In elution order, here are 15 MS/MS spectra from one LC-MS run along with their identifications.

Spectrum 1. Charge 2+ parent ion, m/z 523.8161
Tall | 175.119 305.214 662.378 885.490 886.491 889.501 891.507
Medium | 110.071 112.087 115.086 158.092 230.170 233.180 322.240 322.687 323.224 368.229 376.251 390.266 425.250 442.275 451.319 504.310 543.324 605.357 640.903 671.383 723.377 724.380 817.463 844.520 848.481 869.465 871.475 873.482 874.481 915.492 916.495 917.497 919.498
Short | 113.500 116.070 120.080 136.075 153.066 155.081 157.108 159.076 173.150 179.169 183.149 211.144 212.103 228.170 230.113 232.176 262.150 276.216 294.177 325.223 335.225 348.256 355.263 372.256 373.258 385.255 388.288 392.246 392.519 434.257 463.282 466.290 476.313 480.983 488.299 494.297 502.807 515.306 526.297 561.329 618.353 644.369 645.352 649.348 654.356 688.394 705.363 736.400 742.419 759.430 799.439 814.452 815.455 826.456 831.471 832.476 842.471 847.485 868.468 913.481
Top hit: (+304.21)-AQTGPLR
Chance of being right: 99%
Other candidates: -
Molecular formula: C39[13C]7H80N12[15N]2O13
Monoisotopic mass: 1045.6205 Da
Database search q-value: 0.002
Taxon: Homo sapiens
Measured neutral mass: 1045.618 Da
Peak identities: 175.12 (y1), 662.38 (b4), 305.21 (whole tag), 158.09 (y1-NH3), 376.25 (b1), 368.23 (y3-NH3), 504.31 (b2), 425.25 (y4-NH3), 605.36 (b3), 112.09 (imm(R-NH3)), 442.28 (y4), 543.32 (y5), 671.38 (y6), 348.26 (a1), 526.30 (y5-NH3), 644.37 (b4-H2O), 157.11 (y1-H2O), 759.43 (b5), 515.31 (precursor-NH3²⁺), 476.31 (a2), 645.35 (b4-NH3), 385.26 (y3), 654.36 (y6-NH3)

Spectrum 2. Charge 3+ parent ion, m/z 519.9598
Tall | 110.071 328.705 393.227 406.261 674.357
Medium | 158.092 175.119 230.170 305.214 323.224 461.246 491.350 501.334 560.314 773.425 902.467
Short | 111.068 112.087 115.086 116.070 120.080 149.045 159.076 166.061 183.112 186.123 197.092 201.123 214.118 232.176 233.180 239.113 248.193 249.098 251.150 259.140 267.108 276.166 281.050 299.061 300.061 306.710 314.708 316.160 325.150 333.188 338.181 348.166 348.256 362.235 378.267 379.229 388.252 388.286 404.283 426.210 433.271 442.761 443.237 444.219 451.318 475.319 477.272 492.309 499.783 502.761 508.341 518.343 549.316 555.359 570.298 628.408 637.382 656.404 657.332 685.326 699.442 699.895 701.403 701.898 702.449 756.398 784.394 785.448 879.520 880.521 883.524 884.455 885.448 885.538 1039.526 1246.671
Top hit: (+304.21)-TIHEVNVQGTR
Chance of being right: 99%
Other candidates: -
Molecular formula: C60[13C]7H113N19[15N]2O21
Monoisotopic mass: 1556.8595 Da
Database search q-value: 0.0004
Taxon: Homo sapiens
Measured neutral mass: 1556.858 Da
Peak identities: 110.07 (imm(H)), 328.71 (b3²⁺), 406.26 (b1), 674.36 (y6), 393.23 (b4²⁺), 902.47 (y8), 773.43 (y7), 175.12 (y1), 491.35 (a2), 305.21 (whole tag), 501.33 (b2-H2O), 560.31 (y5), 461.25 (y4), 158.09 (y1-NH3), 333.19 (y3), 656.40 (b3), 499.78 (b6²⁺), 1039.53 (y9), 657.33 (y6-NH3), 267.11 (int(HE)), 444.22 (y4-NH3), 214.12 (int(VN)), 885.45 (y8-NH3), 442.76 (b5²⁺), 378.27 (a1), 628.41 (a3), 316.16 (y3-NH3), 112.09 (imm(R-NH3)), 884.46 (y8-H2O), 239.11 (int(HE-CO)), 186.12 (int(VN-CO)), 785.45 (b4), 259.14 (y2-NH3), 549.32 (b7²⁺), 443.24 (y4-H2O), 756.40 (y7-NH3), 276.17 (y2), 251.15 (int(IH)), 159.08 (int(GT)), 249.10 (int(HE-H2O))

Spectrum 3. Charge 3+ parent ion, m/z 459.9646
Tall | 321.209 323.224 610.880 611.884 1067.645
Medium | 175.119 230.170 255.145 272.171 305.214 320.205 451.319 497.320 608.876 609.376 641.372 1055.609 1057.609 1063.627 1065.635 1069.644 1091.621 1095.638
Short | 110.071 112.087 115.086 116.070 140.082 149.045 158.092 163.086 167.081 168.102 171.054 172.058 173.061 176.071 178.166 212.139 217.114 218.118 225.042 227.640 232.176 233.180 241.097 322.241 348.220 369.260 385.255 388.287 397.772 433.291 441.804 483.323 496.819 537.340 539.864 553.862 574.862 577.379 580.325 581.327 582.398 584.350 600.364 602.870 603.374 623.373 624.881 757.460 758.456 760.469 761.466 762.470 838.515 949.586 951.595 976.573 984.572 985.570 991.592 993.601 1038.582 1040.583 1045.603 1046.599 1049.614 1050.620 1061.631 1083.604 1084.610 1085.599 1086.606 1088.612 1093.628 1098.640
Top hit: (+304.21)-K(+304.21)GAQLPR
Chance of being right: 90%
Other candidates: -
Molecular formula: C49[13C]14H110N14[15N]4O15
Monoisotopic mass: 1376.8749 Da
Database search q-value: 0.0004
Taxon: Homo sapiens
Measured neutral mass: 1376.872 Da
Peak identities: 497.32 (b4²⁺), 305.21 (whole tag), 175.12 (y1), 255.15 (y2-NH3), 641.37 (y6), 272.17 (y2), 433.29 (b3²⁺), 553.86 (b5²⁺), 112.09 (imm(R-NH3)), 158.09 (y1-NH3), 385.26 (y3), 369.26 (b1²⁺), 584.35 (y5), 397.77 (b2²⁺)

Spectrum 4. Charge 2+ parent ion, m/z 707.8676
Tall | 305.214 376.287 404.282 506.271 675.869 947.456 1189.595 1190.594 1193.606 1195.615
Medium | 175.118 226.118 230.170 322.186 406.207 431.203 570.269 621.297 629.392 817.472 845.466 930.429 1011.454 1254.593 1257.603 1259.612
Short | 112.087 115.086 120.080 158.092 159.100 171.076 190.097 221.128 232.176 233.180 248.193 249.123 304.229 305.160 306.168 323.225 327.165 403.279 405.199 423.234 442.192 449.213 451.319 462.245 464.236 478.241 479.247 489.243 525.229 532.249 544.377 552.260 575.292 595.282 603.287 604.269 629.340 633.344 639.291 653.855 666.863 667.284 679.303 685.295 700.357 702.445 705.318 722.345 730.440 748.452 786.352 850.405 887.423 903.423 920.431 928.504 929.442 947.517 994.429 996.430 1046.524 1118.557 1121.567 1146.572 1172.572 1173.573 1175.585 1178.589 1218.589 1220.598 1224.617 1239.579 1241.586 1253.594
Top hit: (+304.21)-VPQTDM(+15.99)TFR
Chance of being right: 99%
Other candidates: -
Molecular formula: C55[13C]7H100N14[15N]2O19S
Monoisotopic mass: 1413.7247 Da
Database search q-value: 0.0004
Taxon: Homo sapiens
Measured neutral mass: 1413.721 Da
Peak identities: 675.87 (precursor-CH4SO²⁺), 404.28 (b1), 506.27 (y4-CH4SO), 947.46 (y8-CH4SO), 376.29 (a1), 305.21 (whole tag), 570.27 (y4), 845.47 (b5), 1011.45 (y8), 175.12 (y1), 621.30 (y5-CH4SO), 817.47 (a5), 322.19 (y2), 629.39 (b3), 406.21 (y3-NH3), 730.44 (b4), 305.16 (y2-NH3), 442.19 (int(PQTD)), 120.08 (imm(F)), 685.30 (y5), 423.23 (y3), 158.09 (y1-NH3), 722.35 (y6-CH4SO), 327.17 (int(PQT)), 667.28 (y5-H2O), 850.41 (y7-CH4SO), 112.09 (imm(R-NH3)), 994.43 (y8-NH3), 928.50 (b6-CH4SO), 552.26 (y4-H2O), 702.45 (a4)

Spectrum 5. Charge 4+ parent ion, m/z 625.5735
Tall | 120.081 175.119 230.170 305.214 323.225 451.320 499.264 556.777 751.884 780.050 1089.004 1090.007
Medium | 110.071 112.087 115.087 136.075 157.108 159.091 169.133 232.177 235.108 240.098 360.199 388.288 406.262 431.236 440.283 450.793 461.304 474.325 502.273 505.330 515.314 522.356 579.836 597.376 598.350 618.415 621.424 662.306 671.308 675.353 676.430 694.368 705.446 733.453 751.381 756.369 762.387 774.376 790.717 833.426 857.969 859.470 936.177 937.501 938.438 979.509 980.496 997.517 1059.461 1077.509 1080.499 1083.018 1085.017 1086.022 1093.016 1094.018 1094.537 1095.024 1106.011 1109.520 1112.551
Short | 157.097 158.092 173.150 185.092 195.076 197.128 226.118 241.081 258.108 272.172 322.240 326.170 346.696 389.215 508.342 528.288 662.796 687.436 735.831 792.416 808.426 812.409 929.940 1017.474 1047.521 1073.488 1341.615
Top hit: (+304.21)-YK(+304.21)EENDDFASFRVDR
Chance of being right: 99%
Other candidates: -
Molecular formula: C98[13C]14H169N25[15N]4O35
Monoisotopic mass: 2498.2687 Da
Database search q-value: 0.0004
Taxon: Homo sapiens
Measured neutral mass: 2498.265 Da
Peak identities: 175.12 (y1), 499.26 (y8²⁺), 120.08 (imm(F)), 751.88 (b7²⁺), 305.21 (whole tag), 556.78 (y9²⁺), 762.39 (y6-NH3), 833.43 (y7-NH3), 1094.54 (y9-H2O), 136.08 (imm(Y)), 980.50 (y8-NH3), 694.37 (b6²⁺), 997.52 (y8), 515.31 (b3²⁺), 450.79 (b2²⁺), 662.31 (y11-H2O²⁺), 675.35 (y5-NH3), 1112.55 (y9), 979.51 (y8-H2O), 579.84 (b4²⁺), 112.09 (imm(R-NH3)), 157.11 (y1-H2O), 440.28 (a1), 235.11 (int(SF)), 671.31 (y11²⁺), 528.29 (y4-NH3), 389.22 (y3), 662.80 (y11-NH3²⁺), 346.70 (y5²⁺), 158.09 (y1-NH3), 735.83 (y12²⁺), 1341.62 (y11), 1047.52 (b12-NH3²⁺)

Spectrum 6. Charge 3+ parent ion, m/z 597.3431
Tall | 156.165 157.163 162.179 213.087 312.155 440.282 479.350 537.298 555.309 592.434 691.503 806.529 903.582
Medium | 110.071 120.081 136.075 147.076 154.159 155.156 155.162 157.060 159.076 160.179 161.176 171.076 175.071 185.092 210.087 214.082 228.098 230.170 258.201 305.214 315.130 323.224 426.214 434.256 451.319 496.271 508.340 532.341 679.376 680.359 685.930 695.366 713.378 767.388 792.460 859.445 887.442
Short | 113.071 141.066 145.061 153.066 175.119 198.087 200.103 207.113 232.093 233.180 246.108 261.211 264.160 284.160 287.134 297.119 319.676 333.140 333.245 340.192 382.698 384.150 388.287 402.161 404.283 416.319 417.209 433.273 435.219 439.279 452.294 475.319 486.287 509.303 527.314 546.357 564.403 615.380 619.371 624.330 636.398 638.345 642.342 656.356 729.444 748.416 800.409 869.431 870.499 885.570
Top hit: (+304.21)-VAGM(+15.99)LQSFQGK(+304.21)
Chance of being right: 90%
Other candidates: -
Molecular formula: C67[13C]14H134N16[15N]4O22S
Monoisotopic mass: 1789.0053 Da
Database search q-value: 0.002
Taxon: Homo sapiens
Measured neutral mass: 1789.007 Da
Peak identities: 679.38 (b4), 508.34 (y2), 451.32 (y1), 120.08 (imm(F)), 532.34 (b3), 305.21 (whole tag), 792.46 (b5), 636.40 (y3), 619.37 (y3-NH3), 404.28 (b1), 615.38 (b4-CH4SO), 870.50 (y5), 475.32 (b2)

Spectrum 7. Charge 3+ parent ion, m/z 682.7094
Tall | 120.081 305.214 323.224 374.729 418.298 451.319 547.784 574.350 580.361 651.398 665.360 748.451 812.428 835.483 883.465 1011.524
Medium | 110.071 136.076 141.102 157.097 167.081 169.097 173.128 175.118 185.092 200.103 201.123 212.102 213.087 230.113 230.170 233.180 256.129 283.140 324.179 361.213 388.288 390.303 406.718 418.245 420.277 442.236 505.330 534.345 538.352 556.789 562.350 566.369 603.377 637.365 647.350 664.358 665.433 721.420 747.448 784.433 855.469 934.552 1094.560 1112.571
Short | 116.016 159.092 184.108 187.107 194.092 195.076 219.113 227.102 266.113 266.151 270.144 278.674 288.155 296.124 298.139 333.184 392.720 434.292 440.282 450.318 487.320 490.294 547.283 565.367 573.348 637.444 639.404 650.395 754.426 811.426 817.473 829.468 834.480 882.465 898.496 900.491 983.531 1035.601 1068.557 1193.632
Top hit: (+304.21)-LSC(+57.02)FAQTVSPAEK(+304.21)
Chance of being right: 99%
Other candidates: -
Molecular formula: C78[13C]14H150N18[15N]4O27S
Monoisotopic mass: 2045.1113 Da
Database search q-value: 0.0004
Taxon: Homo sapiens
Measured neutral mass: 2045.106 Da
Peak identities: 120.08 (imm(F)), 748.45 (y4), 883.47 (b5), 665.36 (b3), 812.43 (b4), 835.48 (y5), 451.32 (y1), 580.36 (y2), 651.40 (y3), 374.73 (y4²⁺), 418.30 (b1), 305.21 (whole tag), 1011.52 (b6), 212.10 (int(QT-H2O)), 1094.56 (b7-H2O), 505.33 (b2), 784.43 (a4), 141.10 (int(PA-CO)), 157.10 (int(SP-CO)), 185.09 (int(SP)), 169.10 (int(PA)), 934.55 (y6), 418.25 (y5²⁺), 173.13 (int(TV-CO)), 390.30 (a1), 637.37 (a3), 200.10 (int(AQ)), 256.13 (int(SPA)), 562.35 (y2-H2O), 855.47 (a5), 1112.57 (b7), 201.12 (int(TV)), 167.08 (int(SP-H2O)), 647.35 (b3-H2O), 230.11 (int(QT)), 288.16 (int(TVS)), 817.47 (y5-H2O), 1035.60 (y7), 187.11 (int(VS)), 434.29 (y1-NH3), 219.11 (int(FA)), 487.32 (b2-H2O), 1193.63 (b8-H2O), 983.53 (a6), 298.14 (int(PAE)), 270.14 (int(TVS-H2O))

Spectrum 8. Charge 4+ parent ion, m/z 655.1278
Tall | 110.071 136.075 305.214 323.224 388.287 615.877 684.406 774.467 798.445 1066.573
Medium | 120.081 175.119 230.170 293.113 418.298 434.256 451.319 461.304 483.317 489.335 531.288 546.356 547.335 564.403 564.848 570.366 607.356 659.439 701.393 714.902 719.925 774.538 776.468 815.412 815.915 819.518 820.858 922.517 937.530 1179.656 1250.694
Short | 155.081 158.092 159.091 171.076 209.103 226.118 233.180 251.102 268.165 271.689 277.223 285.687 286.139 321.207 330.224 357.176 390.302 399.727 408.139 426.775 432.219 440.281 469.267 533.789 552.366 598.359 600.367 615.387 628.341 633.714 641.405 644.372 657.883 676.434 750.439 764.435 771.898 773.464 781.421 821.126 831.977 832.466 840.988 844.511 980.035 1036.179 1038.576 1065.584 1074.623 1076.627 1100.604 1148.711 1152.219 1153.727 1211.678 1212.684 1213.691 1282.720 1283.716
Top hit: (+304.21)-LAGLDYELAHK(+304.21)PGLVAGER
Chance of being right: 99%
Other candidates: -
Molecular formula: C106[13C]14H195N27[15N]4O33
Monoisotopic mass: 2616.4885 Da
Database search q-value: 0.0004
Taxon: Homo sapiens
Measured neutral mass: 2616.482 Da
Peak identities: 798.45 (y8), 774.47 (b5), 136.08 (imm(Y)), 110.07 (imm(H)), 305.21 (whole tag), 1066.57 (b7), 684.41 (y10²⁺), 615.88 (y9²⁺), 546.36 (b3), 175.12 (y1), 719.93 (y11²⁺), 1250.69 (b9), 418.30 (b1), 937.53 (b6), 776.47 (y12²⁺), 659.44 (b4), 489.34 (b2), 1179.66 (b8), 701.39 (y7), 293.11 (int(YE)), 607.36 (b11³⁺), 570.37 (int(HK(+304.21))), 531.29 (y5), 922.52 (y14²⁺), 155.08 (int(PG)), 432.22 (y4), 268.17 (int(PGL)), 840.99 (y13²⁺), 980.04 (y15²⁺), 209.10 (int(AH)), 1213.69 (b18-NH3²⁺), 641.41 (int(AHK(+304.21))), 158.09 (y1-NH3), 408.14 (int(DYE)), 781.42 (y8-NH3), 390.30 (a1), 644.37 (y6), 831.98 (y13-H2O²⁺), 1038.58 (a7), 1100.60 (y18²⁺), 399.73 (y8²⁺), 357.18 (int(AGLD)), 286.14 (int(GLD))

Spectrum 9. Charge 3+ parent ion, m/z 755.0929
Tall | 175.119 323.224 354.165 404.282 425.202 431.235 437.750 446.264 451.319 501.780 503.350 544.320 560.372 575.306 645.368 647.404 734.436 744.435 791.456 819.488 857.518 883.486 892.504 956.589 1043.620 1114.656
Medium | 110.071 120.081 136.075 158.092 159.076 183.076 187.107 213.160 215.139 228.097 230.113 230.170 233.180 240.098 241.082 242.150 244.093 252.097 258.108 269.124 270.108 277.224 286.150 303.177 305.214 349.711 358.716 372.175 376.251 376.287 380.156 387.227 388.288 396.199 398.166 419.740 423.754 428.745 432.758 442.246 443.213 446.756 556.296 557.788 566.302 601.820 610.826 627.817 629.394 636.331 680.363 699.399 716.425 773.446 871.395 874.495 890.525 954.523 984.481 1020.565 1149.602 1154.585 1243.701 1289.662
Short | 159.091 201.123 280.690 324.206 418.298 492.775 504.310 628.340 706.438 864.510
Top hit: (+304.21)-VVGSSGTQEASVLVTIQQR
Chance of being right: 99%
Other candidates: -
Molecular formula: C90[13C]7H168N26[15N]2O33
Monoisotopic mass: 2262.2504 Da
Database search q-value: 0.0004
Taxon: Homo sapiens
Measured neutral mass: 2262.257 Da
Peak identities: 857.52 (y7), 744.44 (y6), 645.37 (y5), 1043.62 (y9), 892.50 (b7), 791.46 (b6), 503.35 (b2), 404.28 (b1), 647.40 (b4), 1114.66 (y10), 175.12 (y1), 734.44 (b5), 956.59 (y8), 544.32 (y4), 560.37 (b3), 431.24 (y3), 1243.70 (y11), 1020.57 (b8), 874.50 (b7-H2O), 258.11 (int(QE)), 305.21 (whole tag), 230.11 (int(TQ)), 303.18 (y2), 1149.60 (b9), 1289.66 (b11-H2O), 286.15 (y2-NH3), 629.39 (b4-H2O), 158.09 (y1-NH3), 773.45 (b6-H2O), 240.10 (int(QE-H2O)), 376.29 (a1), 215.14 (int(TI)), 716.43 (b5-H2O), 159.08 (int(GT)), 187.11 (int(SV)), 242.15 (int(IQ)), 213.16 (int(VL)), 201.12 (int(VT)), 864.51 (a7), 706.44 (a5), 628.34 (y5-NH3)

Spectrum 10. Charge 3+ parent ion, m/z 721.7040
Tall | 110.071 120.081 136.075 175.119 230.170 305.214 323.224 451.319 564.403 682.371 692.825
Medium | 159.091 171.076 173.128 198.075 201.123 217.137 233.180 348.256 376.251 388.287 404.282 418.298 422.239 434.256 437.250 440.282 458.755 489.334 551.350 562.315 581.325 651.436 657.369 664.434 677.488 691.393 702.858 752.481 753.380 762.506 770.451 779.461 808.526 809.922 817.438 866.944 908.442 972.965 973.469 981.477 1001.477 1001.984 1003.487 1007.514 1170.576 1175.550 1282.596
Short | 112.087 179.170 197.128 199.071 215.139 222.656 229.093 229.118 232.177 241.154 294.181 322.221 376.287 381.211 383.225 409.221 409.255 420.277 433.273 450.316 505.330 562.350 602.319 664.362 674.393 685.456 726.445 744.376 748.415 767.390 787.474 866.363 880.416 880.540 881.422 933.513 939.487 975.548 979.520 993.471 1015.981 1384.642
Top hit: (+304.21)-VFLDC(+57.02)C(+57.02)NYITELRR
Chance of being right: 99%
Other candidates: -
Molecular formula: C88[13C]7H152N24[15N]2O27S2
Monoisotopic mass: 2162.0937 Da
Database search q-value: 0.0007
Taxon: Homo sapiens
Measured neutral mass: 2162.090 Da
Peak identities: 175.12 (y1), 305.21 (whole tag), 136.08 (imm(Y)), 120.08 (imm(F)), 692.83 (y10²⁺), 779.46 (b4), 404.28 (b1), 551.35 (b2), 657.37 (y5-NH3), 770.45 (y6-NH3), 664.43 (b3), 112.09 (imm(R-NH3)), 933.51 (y7-NH3), 674.39 (y5), 939.49 (b5), 376.29 (a1), 787.47 (y6), 880.42 (y13²⁺), 1384.64 (y10), 222.66 (y3²⁺)

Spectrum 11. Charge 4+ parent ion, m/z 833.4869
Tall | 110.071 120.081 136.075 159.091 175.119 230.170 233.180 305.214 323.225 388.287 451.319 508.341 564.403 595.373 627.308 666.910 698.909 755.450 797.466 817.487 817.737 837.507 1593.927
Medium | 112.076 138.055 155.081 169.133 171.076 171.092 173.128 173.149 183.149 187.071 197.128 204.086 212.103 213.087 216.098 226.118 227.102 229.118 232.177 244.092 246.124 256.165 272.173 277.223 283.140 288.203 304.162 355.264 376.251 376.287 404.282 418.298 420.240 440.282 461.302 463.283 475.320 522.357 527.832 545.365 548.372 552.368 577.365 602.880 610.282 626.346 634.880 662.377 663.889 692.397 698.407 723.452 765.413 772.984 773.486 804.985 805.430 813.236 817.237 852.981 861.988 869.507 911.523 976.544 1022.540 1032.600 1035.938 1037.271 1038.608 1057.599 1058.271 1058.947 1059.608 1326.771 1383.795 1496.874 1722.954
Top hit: (+304.21)-K(+304.21)M(+15.99)GLVDQLVEPLGPGLK(+304.21)PPEER
Chance of being right: 99%
Other candidates: -
Molecular formula: C131[13C]21H255N31[15N]6O42S
Monoisotopic mass: 3329.9203 Da
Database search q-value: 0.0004
Taxon: Homo sapiens
Measured neutral mass: 3329.918 Da
Peak identities: 797.47 (y12²⁺), 817.49 (precursor-CH4SO⁴⁺), 305.21 (whole tag), 627.31 (y5), 175.12 (y1), 698.91 (b7²⁺), 817.74 (precursor-CH4SO⁴⁺ iso1), 1593.93 (y12), 755.45 (b8²⁺), 869.51 (b10²⁺), 1059.61 (y6), 804.99 (b9²⁺), 304.16 (y2), 1383.80 (y10), 634.88 (b6²⁺), 663.89 (y9²⁺), 577.37 (b5²⁺), 692.40 (y10²⁺), 1326.77 (y9), 861.99 (y13²⁺), 911.52 (y14²⁺), 527.83 (b4²⁺), 1496.87 (y11), 1722.95 (y13), 852.98 (y13-H2O²⁺), 610.28 (y5-NH3), 212.10 (int(GPG))

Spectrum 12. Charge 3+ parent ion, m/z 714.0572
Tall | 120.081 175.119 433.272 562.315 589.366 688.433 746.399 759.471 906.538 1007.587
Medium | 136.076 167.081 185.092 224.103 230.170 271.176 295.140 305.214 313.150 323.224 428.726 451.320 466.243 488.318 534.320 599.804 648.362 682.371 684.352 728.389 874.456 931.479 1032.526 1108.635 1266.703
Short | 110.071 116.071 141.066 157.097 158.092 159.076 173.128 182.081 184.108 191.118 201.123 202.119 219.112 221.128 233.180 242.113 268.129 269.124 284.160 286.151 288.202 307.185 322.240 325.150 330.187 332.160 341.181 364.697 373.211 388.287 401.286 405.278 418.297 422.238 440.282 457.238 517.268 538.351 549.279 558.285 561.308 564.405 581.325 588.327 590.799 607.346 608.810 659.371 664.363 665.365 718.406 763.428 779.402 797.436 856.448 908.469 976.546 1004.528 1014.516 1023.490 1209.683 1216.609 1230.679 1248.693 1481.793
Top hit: (+304.21)-QEPSQGTTTFAVTSILR
Chance of being right: 99%
Other candidates: -
Molecular formula: C87[13C]7H155N23[15N]2O31
Monoisotopic mass: 2139.1496 Da
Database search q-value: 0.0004
Taxon: Homo sapiens
Measured neutral mass: 2139.150 Da
Peak identities: 562.32 (b2), 759.47 (y7), 906.54 (y8), 688.43 (y6), 433.27 (b1), 589.37 (y5), 120.08 (imm(F)), 175.12 (y1), 1007.59 (y9), 746.40 (b4), 874.46 (b5), 1108.64 (y10), 185.09 (int(PS)), 1266.70 (y12), 728.39 (b4-H2O), 305.21 (whole tag), 931.48 (b6), 534.32 (a2), 488.32 (y4), 167.08 (int(PS-H2O)), 1032.53 (b7), 295.14 (int(PSQ-H2O)), 313.15 (int(PSQ)), 271.18 (y2-NH3), 1248.69 (y12-H2O), 288.20 (y2), 157.10 (int(PS-CO)), 401.29 (y3), 1216.61 (b9-H2O), 718.41 (a4), 1209.68 (y11), 1014.52 (b7-H2O), 141.07 (int(GT-H2O)), 159.08 (int(GT)), 191.12 (int(FA-CO)), 219.11 (int(FA)), 856.45 (b5-H2O), 1004.53 (a7), 659.37 (b3), 201.12 (int(VT)), 158.09 (y1-NH3), 173.13 (int(VT-CO)), 405.28 (a1), 1481.79 (y14)

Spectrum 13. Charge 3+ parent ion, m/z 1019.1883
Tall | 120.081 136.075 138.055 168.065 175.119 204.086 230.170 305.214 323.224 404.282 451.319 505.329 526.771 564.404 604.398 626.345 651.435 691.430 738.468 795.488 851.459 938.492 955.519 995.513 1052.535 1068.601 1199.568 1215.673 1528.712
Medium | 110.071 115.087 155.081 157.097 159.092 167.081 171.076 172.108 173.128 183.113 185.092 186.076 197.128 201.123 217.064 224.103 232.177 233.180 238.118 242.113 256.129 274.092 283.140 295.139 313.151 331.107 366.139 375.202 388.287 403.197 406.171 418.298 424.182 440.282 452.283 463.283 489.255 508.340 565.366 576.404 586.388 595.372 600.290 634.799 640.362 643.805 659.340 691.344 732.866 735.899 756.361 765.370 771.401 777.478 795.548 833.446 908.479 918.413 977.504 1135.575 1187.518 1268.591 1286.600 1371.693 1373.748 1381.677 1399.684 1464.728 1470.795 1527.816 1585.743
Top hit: (+304.21)-VTVSC(+57.02)SGGM(+15.99)SLEGPSAFLC(+57.02)GSSLK(+304.21)
Chance of being right: 90%
Other candidates: -
Molecular formula: C117[13C]14H217N29[15N]4O43S3
Monoisotopic mass: 3054.5321 Da
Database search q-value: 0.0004
Taxon: Homo sapiens
Measured neutral mass: 3054.543 Da
Peak identities: 451.32 (y1), 795.49 (y5), 955.52 (y6), 604.40 (b3), 564.40 (y2), 651.44 (y3), 404.28 (b1), 1068.60 (y7), 120.08 (imm(F)), 1215.67 (y8), 305.21 (whole tag), 851.46 (b5), 691.43 (b4), 1052.54 (b8), 938.49 (b6), 738.47 (y4), 1199.57 (b9), 505.33 (b2), 995.51 (b7), 1399.68 (b11), 1286.60 (b10), 256.13 (int(PSA)), 173.13 (int(TV-CO)), 224.10 (int(GPS-H2O)), 238.12 (int(PSA-H2O)), 1381.68 (b11-H2O), 1585.74 (b13), 1470.80 (y11), 1464.73 (b12-CH4SO), 1527.82 (y12), 586.39 (b3-H2O), 201.12 (int(TV)), 155.08 (int(GP)), 1135.58 (b9-CH4SO), 576.40 (a3), 777.48 (y5-H2O), 833.45 (b5-H2O), 167.08 (int(PS-H2O)), 185.09 (int(PS)), 1268.59 (b10-H2O), 977.50 (b7-H2O), 735.90 (y11²⁺), 1373.75 (y10), 403.20 (int(PSAF)), 183.11 (int(TV-H2O)), 313.15 (int(GPSA)), 157.10 (int(PS-CO)), 1371.69 (a11), 242.11 (int(GPS))

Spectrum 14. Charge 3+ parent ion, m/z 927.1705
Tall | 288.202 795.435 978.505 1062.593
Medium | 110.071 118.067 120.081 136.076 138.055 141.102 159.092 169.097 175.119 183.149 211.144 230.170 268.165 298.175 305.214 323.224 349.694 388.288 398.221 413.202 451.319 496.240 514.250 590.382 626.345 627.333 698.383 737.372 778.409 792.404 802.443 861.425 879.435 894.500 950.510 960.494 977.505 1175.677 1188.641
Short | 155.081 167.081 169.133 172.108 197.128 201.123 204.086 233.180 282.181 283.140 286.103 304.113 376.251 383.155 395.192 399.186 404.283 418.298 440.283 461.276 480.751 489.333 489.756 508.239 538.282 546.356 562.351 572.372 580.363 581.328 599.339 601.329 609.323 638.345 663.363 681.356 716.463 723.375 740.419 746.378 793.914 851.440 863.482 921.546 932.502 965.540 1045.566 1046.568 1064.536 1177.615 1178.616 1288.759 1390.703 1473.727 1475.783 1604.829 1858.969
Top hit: (+304.21)-AITPPHPASQANIIFDITEGNLR
Chance of being right: 90%
Other candidates: -
Molecular formula: C118[13C]7H200N32[15N]2O37
Monoisotopic mass: 2778.4989 Da
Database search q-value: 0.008
Taxon: Homo sapiens
Measured neutral mass: 2778.490 Da
Peak identities: 288.20 (y2), 590.38 (b3), 120.08 (imm(F)), 175.12 (y1), 305.21 (whole tag), 110.07 (imm(H)), 802.44 (y7), 489.33 (b2), 921.55 (b6), 1064.54 (y9), 376.25 (b1), 1858.97 (y17), 1178.62 (y10 iso1), 793.91 (y14-NH3²⁺), 572.37 (b3-H2O), 1177.62 (y10), 461.28 (b6²⁺), 1475.78 (y13)

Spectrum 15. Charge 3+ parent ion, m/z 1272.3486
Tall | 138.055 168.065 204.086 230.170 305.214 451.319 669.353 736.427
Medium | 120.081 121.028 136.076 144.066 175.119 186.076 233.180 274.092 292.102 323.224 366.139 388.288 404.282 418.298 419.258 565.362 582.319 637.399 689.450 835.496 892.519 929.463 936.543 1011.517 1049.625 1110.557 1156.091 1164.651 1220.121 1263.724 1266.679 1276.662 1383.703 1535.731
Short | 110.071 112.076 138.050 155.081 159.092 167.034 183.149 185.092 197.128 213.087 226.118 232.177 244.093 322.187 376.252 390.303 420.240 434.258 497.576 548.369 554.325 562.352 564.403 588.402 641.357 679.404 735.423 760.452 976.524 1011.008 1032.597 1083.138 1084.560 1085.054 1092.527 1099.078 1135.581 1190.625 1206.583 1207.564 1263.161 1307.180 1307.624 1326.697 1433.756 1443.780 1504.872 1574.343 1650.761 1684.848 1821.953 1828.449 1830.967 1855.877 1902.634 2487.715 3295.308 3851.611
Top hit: (+304.21)-NYSPYYNTIDDLK(+304.21)DQIVDLTVGNNK(+304.21)
Chance of being right: 99%
Other candidates: -
Molecular formula: C152[13C]21H271N35[15N]6O54
Monoisotopic mass: 3814.0247 Da
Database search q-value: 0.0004
Taxon: Homo sapiens
Measured neutral mass: 3814.024 Da
Peak identities: 736.43 (y4), 451.32 (y1), 305.21 (whole tag), 669.35 (b3), 835.50 (y5), 419.26 (b1), 1049.63 (y7), 936.54 (y6), 1156.09 (b14²⁺), 582.32 (b2), 1164.65 (y8), 929.46 (b5), 1220.12 (b15²⁺), 136.08 (imm(Y)), 565.36 (y2), 1383.70 (b18²⁺), 1263.72 (y9), 1276.66 (b16²⁺), 1535.73 (b10), 1266.68 (precursor-NH3³⁺), 1092.53 (b6), 1083.14 (y14²⁺), 679.40 (y3), 1650.76 (b11), 1504.87 (y11), 1206.58 (b7), 641.36 (a3), 554.33 (a2), 1032.60 (y7-NH3), 1307.62 (b8), 1443.78 (y20²⁺)

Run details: The sample originates from Homo sapiens. Cleavage enzyme: trypsin. Instrument and fragmentation method: Orbitrap Exploris 480, HCD.